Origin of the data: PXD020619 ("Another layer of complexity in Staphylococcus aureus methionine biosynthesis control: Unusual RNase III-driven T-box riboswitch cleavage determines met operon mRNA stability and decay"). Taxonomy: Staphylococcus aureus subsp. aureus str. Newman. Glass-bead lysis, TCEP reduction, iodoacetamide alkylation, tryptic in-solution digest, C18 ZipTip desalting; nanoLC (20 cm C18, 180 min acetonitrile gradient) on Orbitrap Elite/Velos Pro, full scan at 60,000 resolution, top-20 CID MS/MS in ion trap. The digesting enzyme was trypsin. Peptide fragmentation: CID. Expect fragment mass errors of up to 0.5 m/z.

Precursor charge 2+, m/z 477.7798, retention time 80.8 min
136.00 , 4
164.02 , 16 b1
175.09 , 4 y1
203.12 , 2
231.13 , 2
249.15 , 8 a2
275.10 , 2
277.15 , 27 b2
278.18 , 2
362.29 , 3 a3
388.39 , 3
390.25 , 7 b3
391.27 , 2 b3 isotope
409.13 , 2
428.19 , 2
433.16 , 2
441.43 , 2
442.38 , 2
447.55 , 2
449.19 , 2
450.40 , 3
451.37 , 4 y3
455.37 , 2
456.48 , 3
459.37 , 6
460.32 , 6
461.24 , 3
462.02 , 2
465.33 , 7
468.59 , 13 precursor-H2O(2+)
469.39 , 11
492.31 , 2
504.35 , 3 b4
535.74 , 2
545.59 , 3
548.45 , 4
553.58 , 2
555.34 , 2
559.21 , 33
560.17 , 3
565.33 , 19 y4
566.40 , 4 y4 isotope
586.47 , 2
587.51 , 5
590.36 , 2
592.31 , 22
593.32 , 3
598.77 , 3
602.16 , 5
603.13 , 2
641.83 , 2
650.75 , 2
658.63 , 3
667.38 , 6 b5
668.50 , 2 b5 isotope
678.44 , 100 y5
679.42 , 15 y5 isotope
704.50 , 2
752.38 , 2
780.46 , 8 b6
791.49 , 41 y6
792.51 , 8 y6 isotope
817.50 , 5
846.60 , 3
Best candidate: (+26.02)-HLLNYLR
Match confidence: strong
Also possible: none close
Calculated mass: 953.5447 Da; Share of listed intensity explained: 61%; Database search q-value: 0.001; Protein match: Small ribosomal subunit protein uS15 (rpsO, A6QGH2); Observed mass: 953.545 Da; Order taken from the database: none